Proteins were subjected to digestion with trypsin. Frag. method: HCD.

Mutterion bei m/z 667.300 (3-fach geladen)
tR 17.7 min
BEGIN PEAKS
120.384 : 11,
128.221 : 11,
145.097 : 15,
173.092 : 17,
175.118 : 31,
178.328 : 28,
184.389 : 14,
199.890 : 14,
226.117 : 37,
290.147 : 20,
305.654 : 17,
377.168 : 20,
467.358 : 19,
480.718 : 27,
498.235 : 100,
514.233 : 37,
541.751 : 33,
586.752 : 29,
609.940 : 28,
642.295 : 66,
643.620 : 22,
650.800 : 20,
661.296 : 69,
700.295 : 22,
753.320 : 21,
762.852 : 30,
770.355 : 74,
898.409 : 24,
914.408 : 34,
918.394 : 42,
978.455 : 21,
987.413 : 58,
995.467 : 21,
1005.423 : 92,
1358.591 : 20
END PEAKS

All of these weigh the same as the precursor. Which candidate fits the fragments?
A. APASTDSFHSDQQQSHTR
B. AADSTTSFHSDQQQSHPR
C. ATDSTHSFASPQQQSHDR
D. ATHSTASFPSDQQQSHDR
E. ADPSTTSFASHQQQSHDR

C, ATDSTHSFASPQQQSHDR.

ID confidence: 99%
Annotated peaks:
| m/z | ion |
|---|---|
| 145.097 | a2 |
| 173.092 | b2 |
| 175.118 | y1 |
| 226.117 | int(PQ) |
| 290.147 | y2 |
| 377.168 | y6-NH3(2+) |
| 498.235 | y8(2+) |
| 514.233 | y4 |
| 541.751 | y9(2+) |
| 609.940 | y16(3+) |
| 642.295 | y5 |
| 643.620 | y17(3+) |
| 650.800 | y11(2+) |
| 661.296 | p-H2O(3+) |
| 700.295 | b7 |
| 753.320 | y6-NH3 |
| 762.852 | y13(2+) |
| 770.355 | y6 |
| 898.409 | y7 |
| 914.408 | y16(2+) |
| 918.394 | b9 |
| 987.413 | b10-H2O |
| 995.467 | y8 |
| 1005.423 | b10 |
| 1358.591 | b13 |